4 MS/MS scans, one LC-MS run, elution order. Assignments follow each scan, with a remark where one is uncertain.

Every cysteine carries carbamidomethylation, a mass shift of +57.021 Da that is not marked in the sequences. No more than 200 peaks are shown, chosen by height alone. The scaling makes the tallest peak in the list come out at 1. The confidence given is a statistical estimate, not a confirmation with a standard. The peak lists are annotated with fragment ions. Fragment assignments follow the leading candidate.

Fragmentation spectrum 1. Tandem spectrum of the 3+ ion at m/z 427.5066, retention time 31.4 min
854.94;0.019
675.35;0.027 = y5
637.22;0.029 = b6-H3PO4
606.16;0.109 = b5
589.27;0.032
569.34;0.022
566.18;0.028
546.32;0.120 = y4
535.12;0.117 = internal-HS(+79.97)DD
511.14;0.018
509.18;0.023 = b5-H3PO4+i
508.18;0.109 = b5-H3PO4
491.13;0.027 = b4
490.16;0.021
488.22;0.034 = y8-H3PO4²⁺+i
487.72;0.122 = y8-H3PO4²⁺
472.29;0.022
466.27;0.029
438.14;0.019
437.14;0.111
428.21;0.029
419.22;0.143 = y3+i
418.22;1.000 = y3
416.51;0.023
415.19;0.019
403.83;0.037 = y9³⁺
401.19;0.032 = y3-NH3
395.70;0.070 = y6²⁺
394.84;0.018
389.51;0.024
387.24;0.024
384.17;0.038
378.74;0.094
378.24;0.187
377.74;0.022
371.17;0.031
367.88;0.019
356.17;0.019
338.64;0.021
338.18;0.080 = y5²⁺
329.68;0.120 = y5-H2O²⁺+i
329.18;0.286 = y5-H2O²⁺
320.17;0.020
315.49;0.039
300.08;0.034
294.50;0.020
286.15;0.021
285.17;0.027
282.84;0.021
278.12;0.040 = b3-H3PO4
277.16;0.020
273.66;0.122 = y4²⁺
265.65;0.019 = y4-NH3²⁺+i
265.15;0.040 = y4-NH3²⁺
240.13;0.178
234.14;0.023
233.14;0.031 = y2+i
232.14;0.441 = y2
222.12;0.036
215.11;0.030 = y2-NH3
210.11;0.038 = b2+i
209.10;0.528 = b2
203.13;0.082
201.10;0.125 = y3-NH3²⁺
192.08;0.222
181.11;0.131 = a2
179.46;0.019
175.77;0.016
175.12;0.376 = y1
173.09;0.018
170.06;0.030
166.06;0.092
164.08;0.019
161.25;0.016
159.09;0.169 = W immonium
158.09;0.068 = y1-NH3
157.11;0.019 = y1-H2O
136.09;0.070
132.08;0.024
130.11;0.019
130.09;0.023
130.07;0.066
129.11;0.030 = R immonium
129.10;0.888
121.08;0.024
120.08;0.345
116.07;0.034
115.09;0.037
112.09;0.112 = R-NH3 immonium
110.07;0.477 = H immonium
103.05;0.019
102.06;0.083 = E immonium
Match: AHS(+79.97)DDEKWGR, probability 99%
Formula: C50H74N17O21P
Mass error: -0.2 ppm
Backbone bonds with an ion: 8 of 9
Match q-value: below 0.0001

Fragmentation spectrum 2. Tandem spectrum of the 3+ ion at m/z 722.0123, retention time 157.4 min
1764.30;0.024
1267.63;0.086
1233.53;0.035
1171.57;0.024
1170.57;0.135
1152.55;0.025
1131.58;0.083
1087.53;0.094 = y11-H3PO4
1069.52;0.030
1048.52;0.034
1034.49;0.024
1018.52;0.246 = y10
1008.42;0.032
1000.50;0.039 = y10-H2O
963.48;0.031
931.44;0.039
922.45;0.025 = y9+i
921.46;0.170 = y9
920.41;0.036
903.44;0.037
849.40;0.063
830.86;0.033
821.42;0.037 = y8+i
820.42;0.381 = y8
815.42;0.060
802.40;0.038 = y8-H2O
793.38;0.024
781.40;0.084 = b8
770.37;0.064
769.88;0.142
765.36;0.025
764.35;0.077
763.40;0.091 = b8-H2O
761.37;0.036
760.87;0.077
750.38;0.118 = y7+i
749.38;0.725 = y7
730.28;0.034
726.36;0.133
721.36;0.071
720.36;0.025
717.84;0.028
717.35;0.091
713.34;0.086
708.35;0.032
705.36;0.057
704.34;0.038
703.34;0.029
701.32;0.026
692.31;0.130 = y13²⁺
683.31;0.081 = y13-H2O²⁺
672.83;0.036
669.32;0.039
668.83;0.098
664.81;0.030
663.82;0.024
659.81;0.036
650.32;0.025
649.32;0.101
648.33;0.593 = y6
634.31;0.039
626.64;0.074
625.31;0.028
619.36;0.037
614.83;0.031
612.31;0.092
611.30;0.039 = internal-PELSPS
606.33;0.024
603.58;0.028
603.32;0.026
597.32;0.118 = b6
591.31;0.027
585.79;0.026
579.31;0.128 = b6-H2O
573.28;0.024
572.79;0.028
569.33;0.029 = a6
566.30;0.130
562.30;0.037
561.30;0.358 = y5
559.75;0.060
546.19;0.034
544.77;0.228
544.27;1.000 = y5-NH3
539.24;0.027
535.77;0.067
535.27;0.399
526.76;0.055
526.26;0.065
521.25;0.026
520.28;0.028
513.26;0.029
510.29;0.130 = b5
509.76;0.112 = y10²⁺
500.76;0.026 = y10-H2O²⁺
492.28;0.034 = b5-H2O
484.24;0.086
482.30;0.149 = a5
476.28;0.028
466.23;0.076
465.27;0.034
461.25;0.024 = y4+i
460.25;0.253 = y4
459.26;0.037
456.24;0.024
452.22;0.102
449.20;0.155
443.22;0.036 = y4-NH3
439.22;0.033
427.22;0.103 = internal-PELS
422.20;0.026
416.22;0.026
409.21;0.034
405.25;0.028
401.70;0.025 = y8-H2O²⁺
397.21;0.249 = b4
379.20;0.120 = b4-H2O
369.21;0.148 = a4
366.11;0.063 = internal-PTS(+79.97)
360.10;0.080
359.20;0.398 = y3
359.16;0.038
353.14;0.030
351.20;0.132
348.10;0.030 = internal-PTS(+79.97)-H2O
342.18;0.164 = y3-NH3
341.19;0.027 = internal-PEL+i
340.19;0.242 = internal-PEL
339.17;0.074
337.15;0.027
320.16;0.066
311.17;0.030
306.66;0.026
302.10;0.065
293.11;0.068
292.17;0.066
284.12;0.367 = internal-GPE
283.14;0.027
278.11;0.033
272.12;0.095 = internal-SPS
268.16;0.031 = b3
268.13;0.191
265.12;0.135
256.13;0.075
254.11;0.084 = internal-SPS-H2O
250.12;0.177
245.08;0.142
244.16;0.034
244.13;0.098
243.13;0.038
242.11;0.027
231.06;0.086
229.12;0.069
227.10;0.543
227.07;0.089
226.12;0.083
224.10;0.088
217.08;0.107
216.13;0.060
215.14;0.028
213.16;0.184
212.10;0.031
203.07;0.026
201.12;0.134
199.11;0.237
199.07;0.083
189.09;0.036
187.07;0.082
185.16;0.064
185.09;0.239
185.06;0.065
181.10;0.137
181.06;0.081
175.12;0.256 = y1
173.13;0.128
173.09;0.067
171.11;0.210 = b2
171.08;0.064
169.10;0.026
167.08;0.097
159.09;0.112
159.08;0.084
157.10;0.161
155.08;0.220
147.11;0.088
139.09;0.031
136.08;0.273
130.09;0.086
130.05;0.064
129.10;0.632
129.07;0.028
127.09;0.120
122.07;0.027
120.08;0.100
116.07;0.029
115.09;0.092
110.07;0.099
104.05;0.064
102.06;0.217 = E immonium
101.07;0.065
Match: LGPELSPSPTS(+79.97)PTATSTTPSR, probability 95%
Formula: C88H147N24O37P
Mass error: +2.5 ppm
Backbone bonds with an ion: 15 of 20

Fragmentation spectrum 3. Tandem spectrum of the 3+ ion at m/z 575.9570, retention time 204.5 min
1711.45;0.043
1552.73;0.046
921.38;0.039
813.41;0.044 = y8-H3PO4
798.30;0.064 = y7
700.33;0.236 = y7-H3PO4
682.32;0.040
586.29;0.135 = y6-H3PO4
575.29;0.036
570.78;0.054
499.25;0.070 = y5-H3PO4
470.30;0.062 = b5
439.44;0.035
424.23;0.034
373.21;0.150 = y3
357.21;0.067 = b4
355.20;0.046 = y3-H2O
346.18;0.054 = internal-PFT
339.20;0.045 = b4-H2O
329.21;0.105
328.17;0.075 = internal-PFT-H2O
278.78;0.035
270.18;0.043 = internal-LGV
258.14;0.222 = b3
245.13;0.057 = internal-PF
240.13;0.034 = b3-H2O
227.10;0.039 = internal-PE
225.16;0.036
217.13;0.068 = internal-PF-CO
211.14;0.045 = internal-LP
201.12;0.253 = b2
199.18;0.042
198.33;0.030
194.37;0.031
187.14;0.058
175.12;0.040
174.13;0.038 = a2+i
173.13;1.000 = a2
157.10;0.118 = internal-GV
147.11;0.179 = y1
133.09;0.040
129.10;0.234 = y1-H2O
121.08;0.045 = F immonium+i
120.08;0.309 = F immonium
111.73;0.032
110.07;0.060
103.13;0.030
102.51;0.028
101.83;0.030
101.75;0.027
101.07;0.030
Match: SLGVLPFTLNSGS(+79.97)PEK, probability 95%
Formula: C74H121N18O27P
Mass error: +6.1 ppm
Backbone bonds with an ion: 7 of 15

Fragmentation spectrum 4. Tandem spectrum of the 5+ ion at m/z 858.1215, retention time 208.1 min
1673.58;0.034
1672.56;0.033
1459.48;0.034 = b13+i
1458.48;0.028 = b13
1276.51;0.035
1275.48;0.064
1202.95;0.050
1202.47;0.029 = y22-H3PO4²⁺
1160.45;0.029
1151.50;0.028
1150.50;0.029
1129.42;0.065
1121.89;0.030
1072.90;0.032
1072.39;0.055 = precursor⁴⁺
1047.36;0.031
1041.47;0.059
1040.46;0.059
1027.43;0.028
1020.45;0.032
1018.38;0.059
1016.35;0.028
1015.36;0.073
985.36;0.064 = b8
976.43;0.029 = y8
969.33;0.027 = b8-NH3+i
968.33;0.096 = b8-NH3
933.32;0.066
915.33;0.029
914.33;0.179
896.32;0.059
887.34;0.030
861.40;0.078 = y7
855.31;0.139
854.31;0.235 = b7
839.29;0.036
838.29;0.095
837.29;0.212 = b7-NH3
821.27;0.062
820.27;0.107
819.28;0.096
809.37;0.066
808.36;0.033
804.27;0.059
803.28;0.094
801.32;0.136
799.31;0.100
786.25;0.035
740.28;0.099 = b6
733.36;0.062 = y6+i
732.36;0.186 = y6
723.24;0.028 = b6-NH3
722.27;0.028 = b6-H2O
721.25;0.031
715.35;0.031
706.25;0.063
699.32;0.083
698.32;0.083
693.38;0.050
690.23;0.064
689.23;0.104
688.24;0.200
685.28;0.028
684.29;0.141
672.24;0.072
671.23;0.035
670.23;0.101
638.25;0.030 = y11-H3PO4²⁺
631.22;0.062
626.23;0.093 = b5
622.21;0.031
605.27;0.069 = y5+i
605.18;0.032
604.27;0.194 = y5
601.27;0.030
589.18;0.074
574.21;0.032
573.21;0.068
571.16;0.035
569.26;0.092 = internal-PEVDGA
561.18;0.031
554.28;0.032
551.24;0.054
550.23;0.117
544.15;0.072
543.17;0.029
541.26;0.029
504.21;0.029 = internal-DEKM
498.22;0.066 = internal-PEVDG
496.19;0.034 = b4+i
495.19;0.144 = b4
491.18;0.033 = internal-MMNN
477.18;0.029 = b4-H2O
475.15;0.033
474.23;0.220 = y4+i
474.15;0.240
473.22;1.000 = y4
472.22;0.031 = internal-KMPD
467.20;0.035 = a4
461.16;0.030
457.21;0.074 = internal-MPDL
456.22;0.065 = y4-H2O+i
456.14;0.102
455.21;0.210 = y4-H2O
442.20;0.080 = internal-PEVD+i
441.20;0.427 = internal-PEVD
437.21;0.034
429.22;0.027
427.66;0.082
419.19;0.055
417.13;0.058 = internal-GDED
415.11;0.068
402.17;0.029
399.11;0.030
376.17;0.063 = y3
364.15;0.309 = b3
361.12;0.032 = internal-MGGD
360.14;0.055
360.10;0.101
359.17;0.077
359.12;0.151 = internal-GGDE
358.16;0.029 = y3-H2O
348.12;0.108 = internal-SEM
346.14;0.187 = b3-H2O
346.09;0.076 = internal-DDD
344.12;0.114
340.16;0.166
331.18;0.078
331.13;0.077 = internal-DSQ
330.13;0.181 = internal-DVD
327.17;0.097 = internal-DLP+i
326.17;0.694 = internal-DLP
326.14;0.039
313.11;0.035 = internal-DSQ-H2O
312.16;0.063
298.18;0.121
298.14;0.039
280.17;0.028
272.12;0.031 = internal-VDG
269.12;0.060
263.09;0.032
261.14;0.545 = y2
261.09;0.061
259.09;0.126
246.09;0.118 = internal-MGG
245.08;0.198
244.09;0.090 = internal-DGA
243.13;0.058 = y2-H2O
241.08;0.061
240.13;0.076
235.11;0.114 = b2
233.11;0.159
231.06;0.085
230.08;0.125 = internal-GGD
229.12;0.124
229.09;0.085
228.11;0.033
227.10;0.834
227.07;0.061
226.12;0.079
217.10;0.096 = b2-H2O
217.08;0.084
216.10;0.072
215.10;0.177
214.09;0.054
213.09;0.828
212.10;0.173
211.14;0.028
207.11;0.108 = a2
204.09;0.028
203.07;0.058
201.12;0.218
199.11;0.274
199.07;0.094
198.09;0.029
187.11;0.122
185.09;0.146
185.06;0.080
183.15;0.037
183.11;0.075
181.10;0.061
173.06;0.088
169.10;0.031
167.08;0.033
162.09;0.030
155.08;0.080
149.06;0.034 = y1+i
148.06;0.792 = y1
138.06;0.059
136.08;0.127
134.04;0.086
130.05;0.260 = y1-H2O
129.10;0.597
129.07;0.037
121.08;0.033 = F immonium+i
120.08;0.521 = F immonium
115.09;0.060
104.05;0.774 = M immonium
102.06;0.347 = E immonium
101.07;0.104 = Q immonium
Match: FSEMMNNMGGDEDVDLPEVDGADDDSQDS(+79.97)DDEKMPDLE, probability 75%; FSEMMNNMGGDEDVDLPEVDGADDDS(+79.97)QDSDDEKMPDLE, probability 15%

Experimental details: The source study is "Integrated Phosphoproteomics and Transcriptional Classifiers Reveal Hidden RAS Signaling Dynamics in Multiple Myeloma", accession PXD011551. Sample origin: Homo sapiens. Cells lysed in guanidine HCl, trypsin digested, desalted on C18, phosphopeptides enriched by Fe3+-IMAC; nanoLC 3.5 h gradient on C18, Q Exactive Plus, data-dependent HCD, label-free. Experimental condition: health: multiple myeloma; strain: AMO-1; extract: phosphopeptide enrichment (Fe3+-IMAC). Proteolysis was carried out with trypsin. Spectra were acquired by HCD fragmentation; the instrument was Q Exactive Plus.